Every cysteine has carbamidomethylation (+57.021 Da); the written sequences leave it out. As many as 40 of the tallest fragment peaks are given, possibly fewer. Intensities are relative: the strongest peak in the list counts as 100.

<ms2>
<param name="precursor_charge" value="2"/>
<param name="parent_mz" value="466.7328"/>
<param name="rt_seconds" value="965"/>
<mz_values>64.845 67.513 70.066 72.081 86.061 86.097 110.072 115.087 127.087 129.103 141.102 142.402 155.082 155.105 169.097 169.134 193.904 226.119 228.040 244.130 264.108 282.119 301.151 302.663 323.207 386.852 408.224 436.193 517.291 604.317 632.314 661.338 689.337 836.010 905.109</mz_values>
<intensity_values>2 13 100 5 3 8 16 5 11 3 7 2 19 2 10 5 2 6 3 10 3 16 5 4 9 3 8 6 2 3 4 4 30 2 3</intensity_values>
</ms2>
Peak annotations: 244.130 = y3 +PAG; 301.151 = y4 +G; 282.119 = b3 +SGH; 436.193 = b5 +PG; 632.314 = b7 +PV; 689.337 = b8 +G; 226.119 = y3-H2O; 264.108 = b3-H2O; 604.317 = a7; 661.338 = a8; 127.087 = int(PG-CO); 141.102 = int(PA-CO); 155.082 = int(PG); 169.097 = int(PA); 408.224 = int(PGPVG); 70.066 = Imm-P; 72.081 = Imm-V; 110.072 = Imm-H
ID: SGHPGPVGPAG
Probability correct: 80%
Could also be: none of these (20%)

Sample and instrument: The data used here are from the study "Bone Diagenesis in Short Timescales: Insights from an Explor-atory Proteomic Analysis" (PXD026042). Source species: Rattus rattus. The sample: material: limb bone; extract: acid-insoluble guanidine hydrochloride extract. Digested with trypsin. The peptides were measured on Q Exactive HF.